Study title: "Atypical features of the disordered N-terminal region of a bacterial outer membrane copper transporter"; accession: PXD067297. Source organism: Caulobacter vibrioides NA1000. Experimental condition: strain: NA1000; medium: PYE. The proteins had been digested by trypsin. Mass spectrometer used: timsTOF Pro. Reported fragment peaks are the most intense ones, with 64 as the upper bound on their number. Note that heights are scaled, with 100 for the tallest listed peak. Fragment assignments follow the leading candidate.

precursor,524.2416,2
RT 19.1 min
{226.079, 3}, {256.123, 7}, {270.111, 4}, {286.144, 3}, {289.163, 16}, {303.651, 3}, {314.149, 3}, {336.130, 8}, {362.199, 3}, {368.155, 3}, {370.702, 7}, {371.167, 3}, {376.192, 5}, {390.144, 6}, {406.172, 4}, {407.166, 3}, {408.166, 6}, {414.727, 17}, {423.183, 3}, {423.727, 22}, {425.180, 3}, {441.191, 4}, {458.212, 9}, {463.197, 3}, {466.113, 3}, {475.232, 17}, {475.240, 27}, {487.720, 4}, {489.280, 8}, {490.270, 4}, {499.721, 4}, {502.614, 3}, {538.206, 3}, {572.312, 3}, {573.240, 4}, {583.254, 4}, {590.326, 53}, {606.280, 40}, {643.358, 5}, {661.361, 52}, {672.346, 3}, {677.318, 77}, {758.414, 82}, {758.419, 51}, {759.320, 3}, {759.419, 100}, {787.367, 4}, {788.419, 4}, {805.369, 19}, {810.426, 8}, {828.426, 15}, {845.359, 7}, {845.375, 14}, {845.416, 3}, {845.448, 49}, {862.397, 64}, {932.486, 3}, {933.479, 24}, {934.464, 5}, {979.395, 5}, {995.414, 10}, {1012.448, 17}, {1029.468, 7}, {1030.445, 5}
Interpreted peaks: y3 = 289.163; y4 = 475.240; y5 = 606.280; y6 = 677.318; y7 = 805.369; y8 = 862.397; b4 = 371.167; b6 = 573.240; b7 = 759.320; y4-NH3 = 458.212; y8-NH3 = 845.375; y8-NH3(2+) = 423.183; b3-NH3 = 226.079; b5-NH3 = 425.180
Peptide matches:
#1 GQGQAMWGGR: 0.99
Modifications: none
Calculated monoisotopic mass: 1046.4716 Da
Bonds covered: 6 of 9
Precursor neutral mass: 1046.469 Da
Residues the ladder does not order: G1-Q2, G8-R10
Probably co-isolated: LSSPATLNSR (2+), giving y3 = 376.192; y4 = 489.280; y5 = 590.326; y6 = 661.361; y7 = 758.414; y8 = 845.448